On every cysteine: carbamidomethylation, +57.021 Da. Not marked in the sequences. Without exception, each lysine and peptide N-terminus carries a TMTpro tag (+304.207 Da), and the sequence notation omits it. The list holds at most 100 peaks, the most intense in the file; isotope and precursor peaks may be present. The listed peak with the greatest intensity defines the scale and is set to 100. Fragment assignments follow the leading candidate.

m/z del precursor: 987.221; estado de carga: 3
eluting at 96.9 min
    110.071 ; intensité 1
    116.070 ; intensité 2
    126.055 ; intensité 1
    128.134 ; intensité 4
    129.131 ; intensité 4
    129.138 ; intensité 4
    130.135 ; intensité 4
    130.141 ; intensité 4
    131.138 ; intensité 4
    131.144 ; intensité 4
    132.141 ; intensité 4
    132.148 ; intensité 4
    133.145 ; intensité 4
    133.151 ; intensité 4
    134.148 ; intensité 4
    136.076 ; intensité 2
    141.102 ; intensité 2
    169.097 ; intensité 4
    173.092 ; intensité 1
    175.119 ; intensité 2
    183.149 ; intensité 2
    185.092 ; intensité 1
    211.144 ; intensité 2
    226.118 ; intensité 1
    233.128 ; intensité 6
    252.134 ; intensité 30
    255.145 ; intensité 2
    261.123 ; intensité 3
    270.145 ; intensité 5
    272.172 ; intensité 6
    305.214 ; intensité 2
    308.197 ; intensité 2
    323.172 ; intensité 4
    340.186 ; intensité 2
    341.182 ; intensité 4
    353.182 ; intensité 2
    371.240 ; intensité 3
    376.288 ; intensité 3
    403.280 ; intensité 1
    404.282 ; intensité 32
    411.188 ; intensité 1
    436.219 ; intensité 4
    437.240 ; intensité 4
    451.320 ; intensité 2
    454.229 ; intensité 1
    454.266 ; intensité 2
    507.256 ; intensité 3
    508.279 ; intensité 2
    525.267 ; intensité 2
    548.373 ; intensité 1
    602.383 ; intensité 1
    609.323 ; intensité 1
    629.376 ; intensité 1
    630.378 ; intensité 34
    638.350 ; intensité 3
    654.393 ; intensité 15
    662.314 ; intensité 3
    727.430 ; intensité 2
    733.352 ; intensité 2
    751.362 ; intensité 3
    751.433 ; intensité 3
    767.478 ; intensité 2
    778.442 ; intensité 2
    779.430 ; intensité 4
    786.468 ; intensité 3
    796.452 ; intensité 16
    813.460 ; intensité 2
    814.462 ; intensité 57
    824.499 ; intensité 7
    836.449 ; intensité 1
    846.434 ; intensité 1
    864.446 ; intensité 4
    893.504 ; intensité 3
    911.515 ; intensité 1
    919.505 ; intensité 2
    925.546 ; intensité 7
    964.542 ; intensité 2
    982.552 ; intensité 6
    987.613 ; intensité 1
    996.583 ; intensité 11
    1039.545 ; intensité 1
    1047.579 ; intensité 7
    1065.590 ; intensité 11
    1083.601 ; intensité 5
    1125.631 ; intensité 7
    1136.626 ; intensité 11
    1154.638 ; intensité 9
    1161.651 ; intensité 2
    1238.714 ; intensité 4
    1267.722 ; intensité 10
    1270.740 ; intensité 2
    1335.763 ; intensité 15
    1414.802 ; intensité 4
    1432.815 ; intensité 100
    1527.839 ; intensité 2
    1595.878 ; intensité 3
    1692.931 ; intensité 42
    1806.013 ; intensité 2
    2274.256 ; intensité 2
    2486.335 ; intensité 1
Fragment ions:
175.12	y(1)
272.17	y(2)
371.24	y(3)
654.39	y(6)
767.48	y(7)
824.50	y(8)
925.55	y(9)
996.58	y(10)
1125.63	y(11)
1238.71	y(12)
1335.76	y(13)
1432.82	y(14)
1595.88	y(15)
1692.93	y(16)
1806.01	y(17)
404.28	b(1)
630.38	b(3)
727.43	b(4)
814.46	b(5)
911.52	b(6)
982.55	b(7)
1083.60	b(8)
1154.64	b(9)
1267.72	b(10)
1527.84	b(12)
255.15	y(2)-NH3
1414.80	y(14)-H2O
796.45	b(5)-H2O
893.50	b(6)-H2O
964.54	b(7)-H2O
1065.59	b(8)-H2O
1136.63	b(9)-H2O
376.29	a(1)
602.38	a(3)
786.47	a(5)
141.10	int PA-CO
169.10	int PA
173.09	int AT
183.15	int LP-CO
185.09	int PS
211.14	int LP
233.13	int PY-CO
252.13	int PAT-H2O
261.12	int PY
270.15	int PAT
308.20	int PPL
340.19	int PLE
341.18	int PATA
353.18	int PSPA
411.19	int PEPS
437.24	int PPLE
454.23	int PSPAT
454.27	int PATAL
508.28	int PPLEA
525.27	int PSPATA
609.32	int PPLEAT
136.08	immonium Y
305.21	cleaved tag
128.13	reporter ion
129.13	reporter ion
129.14	reporter ion
130.14	reporter ion
130.14	reporter ion
131.14	reporter ion
131.14	reporter ion
132.14	reporter ion
132.15	reporter ion
133.15	reporter ion
133.15	reporter ion
134.15	reporter ion
Top hit: VPEPSPATALPYPPLEATGLPSVVPR, probability 0.99
PTMs: only the fixed ones; Theoretical neutral mass: 2958.6391 Da; Share of listed intensity explained: 90%; Cleavages seen: 22 of 25; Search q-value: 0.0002; Taxon: Rattus norvegicus; Measured neutral mass: 2958.641 Da

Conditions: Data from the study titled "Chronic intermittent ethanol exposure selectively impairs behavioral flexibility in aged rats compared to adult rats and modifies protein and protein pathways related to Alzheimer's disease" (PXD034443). The biological material was derived from Rattus norvegicus. Recorded for this sample: material: hippocampus; time: aged (70 weeks old at start); tmt mix: ethanol gavage and water gavage rats; fraction: 17. The enzyme used for digestion was trypsin. MS/MS acquired on Q Exactive HF.